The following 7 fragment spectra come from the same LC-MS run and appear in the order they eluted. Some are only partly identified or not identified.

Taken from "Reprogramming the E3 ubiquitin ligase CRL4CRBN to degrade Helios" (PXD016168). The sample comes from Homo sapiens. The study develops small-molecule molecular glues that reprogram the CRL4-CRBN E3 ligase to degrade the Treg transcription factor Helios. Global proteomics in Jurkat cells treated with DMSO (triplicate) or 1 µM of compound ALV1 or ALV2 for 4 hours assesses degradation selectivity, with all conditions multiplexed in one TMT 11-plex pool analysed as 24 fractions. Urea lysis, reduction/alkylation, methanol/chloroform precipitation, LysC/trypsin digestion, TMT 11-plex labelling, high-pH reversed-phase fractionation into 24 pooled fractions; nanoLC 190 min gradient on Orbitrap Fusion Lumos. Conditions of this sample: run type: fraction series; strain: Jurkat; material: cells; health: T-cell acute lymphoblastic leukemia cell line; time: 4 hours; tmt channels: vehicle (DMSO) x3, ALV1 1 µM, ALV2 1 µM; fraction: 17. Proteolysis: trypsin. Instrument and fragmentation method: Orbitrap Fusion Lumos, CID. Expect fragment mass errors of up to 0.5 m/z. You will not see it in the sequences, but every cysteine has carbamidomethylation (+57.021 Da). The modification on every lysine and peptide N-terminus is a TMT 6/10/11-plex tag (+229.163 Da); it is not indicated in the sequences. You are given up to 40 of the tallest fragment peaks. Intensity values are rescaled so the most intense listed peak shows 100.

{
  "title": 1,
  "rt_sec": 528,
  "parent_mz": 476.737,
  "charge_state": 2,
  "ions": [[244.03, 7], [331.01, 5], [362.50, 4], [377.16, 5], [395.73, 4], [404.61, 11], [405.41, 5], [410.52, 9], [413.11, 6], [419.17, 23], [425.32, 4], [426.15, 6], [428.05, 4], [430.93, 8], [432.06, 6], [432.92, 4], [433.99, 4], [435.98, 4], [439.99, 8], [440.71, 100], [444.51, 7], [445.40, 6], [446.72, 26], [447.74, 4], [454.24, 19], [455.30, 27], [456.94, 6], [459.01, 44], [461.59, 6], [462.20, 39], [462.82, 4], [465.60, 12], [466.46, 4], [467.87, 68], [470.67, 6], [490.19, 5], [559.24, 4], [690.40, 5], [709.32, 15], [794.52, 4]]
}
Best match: unassigned

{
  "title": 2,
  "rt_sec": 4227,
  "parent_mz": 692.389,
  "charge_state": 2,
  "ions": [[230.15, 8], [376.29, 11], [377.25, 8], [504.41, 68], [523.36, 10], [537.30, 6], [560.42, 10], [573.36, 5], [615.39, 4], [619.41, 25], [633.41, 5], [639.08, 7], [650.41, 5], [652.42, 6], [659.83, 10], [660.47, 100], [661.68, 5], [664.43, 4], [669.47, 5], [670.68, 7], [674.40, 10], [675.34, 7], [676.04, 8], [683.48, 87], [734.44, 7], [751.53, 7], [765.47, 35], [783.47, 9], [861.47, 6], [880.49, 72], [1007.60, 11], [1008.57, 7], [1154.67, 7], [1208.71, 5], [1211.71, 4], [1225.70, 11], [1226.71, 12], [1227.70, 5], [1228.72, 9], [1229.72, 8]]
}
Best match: not identified

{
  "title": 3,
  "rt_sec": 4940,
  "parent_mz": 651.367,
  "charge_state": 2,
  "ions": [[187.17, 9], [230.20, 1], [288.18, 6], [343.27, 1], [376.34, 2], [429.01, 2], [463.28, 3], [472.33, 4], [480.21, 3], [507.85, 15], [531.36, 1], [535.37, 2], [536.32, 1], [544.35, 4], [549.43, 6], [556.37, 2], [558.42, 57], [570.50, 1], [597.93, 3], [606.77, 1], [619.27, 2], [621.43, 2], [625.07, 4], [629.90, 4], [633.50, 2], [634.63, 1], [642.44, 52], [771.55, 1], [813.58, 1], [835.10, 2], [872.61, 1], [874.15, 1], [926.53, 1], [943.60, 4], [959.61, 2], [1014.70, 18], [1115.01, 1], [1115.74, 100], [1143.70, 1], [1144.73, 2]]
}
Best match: not identified

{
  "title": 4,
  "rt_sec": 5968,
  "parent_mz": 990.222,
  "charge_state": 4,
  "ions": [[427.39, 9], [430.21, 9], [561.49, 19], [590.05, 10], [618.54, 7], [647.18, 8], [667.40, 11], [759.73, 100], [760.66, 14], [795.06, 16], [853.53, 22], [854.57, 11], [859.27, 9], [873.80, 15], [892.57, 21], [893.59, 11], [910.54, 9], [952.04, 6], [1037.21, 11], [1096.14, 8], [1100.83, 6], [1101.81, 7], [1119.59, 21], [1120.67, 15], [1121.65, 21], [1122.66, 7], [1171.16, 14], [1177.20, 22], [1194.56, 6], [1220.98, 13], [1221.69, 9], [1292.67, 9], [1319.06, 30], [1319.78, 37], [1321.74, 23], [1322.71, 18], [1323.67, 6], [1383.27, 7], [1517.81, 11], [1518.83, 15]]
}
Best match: unassigned

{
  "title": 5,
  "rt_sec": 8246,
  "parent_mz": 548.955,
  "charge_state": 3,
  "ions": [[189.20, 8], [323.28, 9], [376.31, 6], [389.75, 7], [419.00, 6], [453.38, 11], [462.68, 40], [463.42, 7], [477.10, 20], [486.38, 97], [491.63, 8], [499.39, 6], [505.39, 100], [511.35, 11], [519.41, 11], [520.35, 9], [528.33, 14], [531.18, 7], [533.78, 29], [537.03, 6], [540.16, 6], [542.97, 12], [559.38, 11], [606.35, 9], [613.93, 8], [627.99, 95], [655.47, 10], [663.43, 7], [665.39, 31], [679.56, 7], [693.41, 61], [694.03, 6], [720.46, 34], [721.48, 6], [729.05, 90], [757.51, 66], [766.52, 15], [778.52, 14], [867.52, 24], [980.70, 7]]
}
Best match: CSLNYICEK [0.85]; alternatively something else [0.15]
Assigned peaks: 376.31 = y1+, 389.75 = y4++, 505.39 = y2+, 519.41 = y6-H2O++, 528.33 = y6++, 542.97 = prec-H2O+++, 665.39 = y3+, 778.52 = y4+, 867.52 = b5+, 980.70 = b6+

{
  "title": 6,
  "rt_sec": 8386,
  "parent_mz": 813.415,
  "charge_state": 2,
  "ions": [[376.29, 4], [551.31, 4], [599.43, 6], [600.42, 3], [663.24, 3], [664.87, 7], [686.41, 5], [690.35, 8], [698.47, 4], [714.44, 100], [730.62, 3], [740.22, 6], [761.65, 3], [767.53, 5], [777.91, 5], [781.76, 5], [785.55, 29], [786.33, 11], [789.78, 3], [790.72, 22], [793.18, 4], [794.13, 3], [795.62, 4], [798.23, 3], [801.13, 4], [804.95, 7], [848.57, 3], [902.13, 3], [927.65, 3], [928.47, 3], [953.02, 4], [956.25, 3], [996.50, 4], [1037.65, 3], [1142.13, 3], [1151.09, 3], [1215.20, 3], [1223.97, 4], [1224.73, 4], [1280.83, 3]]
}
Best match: no peptide assigned

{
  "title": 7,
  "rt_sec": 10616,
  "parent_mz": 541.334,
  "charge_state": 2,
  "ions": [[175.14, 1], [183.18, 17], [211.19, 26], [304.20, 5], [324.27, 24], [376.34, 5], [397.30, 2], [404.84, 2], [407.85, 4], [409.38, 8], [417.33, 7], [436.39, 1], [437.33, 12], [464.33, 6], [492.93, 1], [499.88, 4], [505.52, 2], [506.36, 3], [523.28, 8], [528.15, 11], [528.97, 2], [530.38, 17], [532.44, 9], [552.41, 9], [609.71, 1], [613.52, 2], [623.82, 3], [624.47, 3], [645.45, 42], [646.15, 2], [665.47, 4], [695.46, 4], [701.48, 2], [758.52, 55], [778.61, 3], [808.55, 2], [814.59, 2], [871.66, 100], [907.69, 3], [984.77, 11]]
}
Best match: no reliable match